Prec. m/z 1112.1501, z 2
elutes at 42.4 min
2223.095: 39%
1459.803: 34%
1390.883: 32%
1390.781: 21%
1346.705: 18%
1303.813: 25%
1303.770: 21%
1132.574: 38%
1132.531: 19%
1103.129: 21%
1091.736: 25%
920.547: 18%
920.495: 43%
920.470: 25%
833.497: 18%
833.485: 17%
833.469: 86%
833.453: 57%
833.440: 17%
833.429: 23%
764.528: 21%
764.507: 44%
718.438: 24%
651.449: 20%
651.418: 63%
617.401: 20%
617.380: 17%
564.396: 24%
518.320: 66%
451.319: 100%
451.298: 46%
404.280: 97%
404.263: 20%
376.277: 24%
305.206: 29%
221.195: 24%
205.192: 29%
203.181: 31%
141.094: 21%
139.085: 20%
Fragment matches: 451.319: y1 +K[iTRAQ8plex] | 564.396: y2 +I | 764.528: y4 +LS | 1091.736: y7 +LTI | 1303.813: y9 +PD | 404.280: b1 +[iTRAQ8plex]-V | 518.320: b2 +N | 617.401: b3 +V | 718.438: b4 +T | 833.469: b5 +D | 920.495: b6 +S | 1132.574: b8 +PD | 1346.705: b10 +LT | 1459.803: b11 +I | 1103.129: prec-H2O++
Peptide call: [iTRAQ8plex]-VNVTDSPDLTILSIK[iTRAQ8plex] [0.99]
Modified residues: an iTRAQ 8-plex tag on the N-terminus and an iTRAQ 8-plex tag on K15
Molecular formula: C85[13C]14H171N23[15N]2O31
Monoisotopic mass: 2222.2983 Da
Source protein: Titin (TTN, A0ABI8A553)
Species: Felis catus
Measured neutral mass: 2222.286 Da

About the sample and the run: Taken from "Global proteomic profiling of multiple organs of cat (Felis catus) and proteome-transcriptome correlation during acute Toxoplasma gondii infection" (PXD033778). Organism of origin: Felis catus. Cleaved with trypsin. Analysis was carried out on TripleTOF 5600.